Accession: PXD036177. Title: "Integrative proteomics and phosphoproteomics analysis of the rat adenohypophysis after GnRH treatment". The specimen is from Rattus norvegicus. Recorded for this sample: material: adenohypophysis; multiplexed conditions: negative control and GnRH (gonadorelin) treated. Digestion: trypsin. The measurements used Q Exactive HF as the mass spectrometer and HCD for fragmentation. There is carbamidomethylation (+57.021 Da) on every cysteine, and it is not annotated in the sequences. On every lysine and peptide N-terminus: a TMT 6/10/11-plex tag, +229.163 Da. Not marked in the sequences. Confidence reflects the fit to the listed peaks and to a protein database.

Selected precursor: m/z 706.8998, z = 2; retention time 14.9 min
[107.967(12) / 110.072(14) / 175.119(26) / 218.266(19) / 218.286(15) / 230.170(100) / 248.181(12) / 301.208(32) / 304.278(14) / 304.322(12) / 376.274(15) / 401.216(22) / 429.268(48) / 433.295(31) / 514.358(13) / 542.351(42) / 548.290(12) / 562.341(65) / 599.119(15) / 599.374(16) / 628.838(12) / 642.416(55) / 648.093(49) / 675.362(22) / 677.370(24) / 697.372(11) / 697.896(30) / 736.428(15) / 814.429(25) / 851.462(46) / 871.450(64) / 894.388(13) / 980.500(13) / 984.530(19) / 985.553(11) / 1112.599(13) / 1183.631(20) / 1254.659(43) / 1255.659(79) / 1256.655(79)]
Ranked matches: {"AQLGHDEGK": "99%"}
Elemental formula: C55[13C]8H103N15[15N]2O19 | Error: +1.8 ppm
Fragment annotation: 110.072 is imm H, 230.170 is whole tag, 301.208 is b1, 376.274 is y1, 429.268 is b2, 433.295 is y2, 514.358 is a3, 542.351 is b3, 548.290 is y8-NH3^2, 562.341 is y3, 599.374 is b4, 677.370 is y4, 697.896 is precursor-H2O^2, 736.428 is b5, 814.429 is y5, 851.462 is b6, 871.450 is y6, 980.500 is b7, 984.530 is y7, 1112.599 is y8